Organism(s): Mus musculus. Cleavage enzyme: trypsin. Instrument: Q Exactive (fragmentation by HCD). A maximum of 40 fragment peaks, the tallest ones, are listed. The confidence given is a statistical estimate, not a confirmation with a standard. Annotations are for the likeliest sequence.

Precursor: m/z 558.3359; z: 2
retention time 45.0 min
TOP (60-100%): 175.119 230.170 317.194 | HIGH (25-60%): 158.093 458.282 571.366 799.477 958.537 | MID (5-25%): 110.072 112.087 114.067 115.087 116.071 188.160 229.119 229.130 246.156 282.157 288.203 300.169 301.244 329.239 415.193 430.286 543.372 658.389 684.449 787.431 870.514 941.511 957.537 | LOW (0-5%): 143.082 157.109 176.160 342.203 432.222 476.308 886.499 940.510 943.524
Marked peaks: y1 at 175.119, y2 at 246.156, y3 at 317.194, y4 at 432.222, y6 at 658.389, y7 at 787.431, b1 at 329.239, b2 at 458.282, b3 at 571.366, b4 at 684.449, b5 at 799.477, b6 at 870.514, y1-H2O at 157.109, y1-NH3 at 158.093, y2-NH3 at 229.130, y3-NH3 at 300.169, y4-NH3 at 415.193, a1 at 301.244, a2 at 430.286, a3 at 543.372, int(AA-CO) at 115.087, int(AA) at 143.082, int(LD) at 229.119, int(LLD) at 342.203, imm(R-NH3) at 112.087, cleaved tag at 230.170
Best candidate: (tmt)-VELLDAAR
Reliability: very strong, 99%
Molecular formula: C46[13C]4H87N12[15N]O15
Calculated monoisotopic mass: 1114.6549 Da
Intensity explained: 84%
Backbone bonds with an ion: 7 of 7
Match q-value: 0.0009
Protein match: N-acylglucosamine 2-epimerase (Renbp, P82343)
Position in protein: 78-85
Organism: Mus musculus
Precursor neutral mass: 1114.657 Da
Stretches of unproven order: none